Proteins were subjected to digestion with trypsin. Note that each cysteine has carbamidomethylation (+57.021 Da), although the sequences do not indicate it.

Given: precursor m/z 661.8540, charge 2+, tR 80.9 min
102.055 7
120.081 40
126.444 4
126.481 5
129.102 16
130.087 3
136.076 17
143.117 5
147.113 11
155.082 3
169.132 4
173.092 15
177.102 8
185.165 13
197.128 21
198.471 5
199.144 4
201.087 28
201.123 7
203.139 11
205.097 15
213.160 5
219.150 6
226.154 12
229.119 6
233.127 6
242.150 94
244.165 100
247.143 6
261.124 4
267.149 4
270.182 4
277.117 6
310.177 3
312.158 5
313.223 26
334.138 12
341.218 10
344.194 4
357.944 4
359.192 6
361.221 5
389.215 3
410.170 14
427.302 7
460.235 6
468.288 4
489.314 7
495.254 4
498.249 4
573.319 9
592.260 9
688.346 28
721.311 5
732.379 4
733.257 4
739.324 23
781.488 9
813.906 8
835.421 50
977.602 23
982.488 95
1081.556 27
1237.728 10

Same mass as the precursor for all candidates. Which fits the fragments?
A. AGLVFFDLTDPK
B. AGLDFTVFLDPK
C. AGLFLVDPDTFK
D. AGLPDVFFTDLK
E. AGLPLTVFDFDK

A: AGLVFFDLTDPK. Matched b and y ions: 11 for A, 5 for B, 4 for C, 3 for D and 3 for E.

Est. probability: 99%
Fragment annotation:
mz,ion
147.113,y1+
244.165,y2+
359.192,y3+
460.235,y4+
573.319,y5+
688.346,y6+
835.421,y7+
982.488,y8+
1081.556,y9+
242.150,b3+
341.218,b4+
129.102,y1-H2O+
130.087,y1-NH3+
226.154,y2-H2O+
313.223,a4+
185.165,internal LV-CO
201.123,internal DL-CO
213.160,internal LV
219.150,internal VF-CO
229.119,internal DL
247.143,internal VF
270.182,internal GLV
410.170,internal FFD
120.081,imm F